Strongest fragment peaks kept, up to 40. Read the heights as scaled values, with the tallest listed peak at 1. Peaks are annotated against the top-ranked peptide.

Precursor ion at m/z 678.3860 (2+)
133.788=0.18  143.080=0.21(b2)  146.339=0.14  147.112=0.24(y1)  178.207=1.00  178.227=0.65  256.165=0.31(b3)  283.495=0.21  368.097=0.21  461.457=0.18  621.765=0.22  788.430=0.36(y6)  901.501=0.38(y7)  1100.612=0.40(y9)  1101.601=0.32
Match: AAIAQLNGK(gg)EVK, 90%
Bond coverage: 5 of 11; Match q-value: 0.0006; From protein: RNA-binding protein 14 (RBM14, Q96PK6); Residues: 127-138; Protein's organism: Homo sapiens

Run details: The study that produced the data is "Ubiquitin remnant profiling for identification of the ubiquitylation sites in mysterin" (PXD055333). The sample comes from Homo sapiens. Experimental condition: strain: HEK293T; material: cells; genotype: mysterin RING finger mutant (H4014N) overexpression; extract: K-ε-GG ubiquitin remnant peptide enrichment. Proteins were subjected to digestion with trypsin. Acquired on Orbitrap Fusion Lumos with HCD.